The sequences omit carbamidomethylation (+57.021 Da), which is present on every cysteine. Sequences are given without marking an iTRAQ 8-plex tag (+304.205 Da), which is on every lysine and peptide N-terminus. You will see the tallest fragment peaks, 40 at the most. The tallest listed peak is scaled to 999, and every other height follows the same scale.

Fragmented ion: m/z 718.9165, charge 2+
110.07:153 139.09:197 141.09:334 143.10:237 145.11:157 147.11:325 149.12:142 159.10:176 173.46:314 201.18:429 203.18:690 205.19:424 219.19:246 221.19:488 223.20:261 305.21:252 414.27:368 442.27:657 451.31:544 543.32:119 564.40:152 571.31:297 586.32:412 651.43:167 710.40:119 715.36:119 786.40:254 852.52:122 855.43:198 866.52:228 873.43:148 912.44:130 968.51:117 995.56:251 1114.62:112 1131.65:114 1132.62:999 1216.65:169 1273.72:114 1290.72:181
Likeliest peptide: HESGASIK [99%]
PTMs: only the fixed ones
Chemical formula: C48[13C]14H105N17[15N]2O19
Mass error: -4.2 ppm
Share of listed intensity explained: 36%
Bonds covered: 6 of 7
Residues the ladder does not order: S3-G4
Identified fragments:
Imm-H	110.07
tag ion	305.21
a1	414.27
b1	442.27
y1	451.31
a2	543.32
y2	564.40
b2	571.31
y3	651.43
precursor-NH3 2+	710.40
b4	715.36
b5	786.40
y6	866.52
b6	873.43
b7-H2O	968.51
y7	995.56

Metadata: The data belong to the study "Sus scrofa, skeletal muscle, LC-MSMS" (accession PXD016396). Sample species: Sus scrofa domesticus. Conditions of this sample: run type: fraction series; strain: Duroc x Landrace x Large White crossbred; material: longissimus dorsi skeletal muscle; multiplexed diets: control (1.31% lysine), lysine deficiency (0.83% lysine), lysine rescue, pooled reference; fraction: 8. Proteins were subjected to digestion with trypsin. Acquired on Orbitrap Fusion with HCD.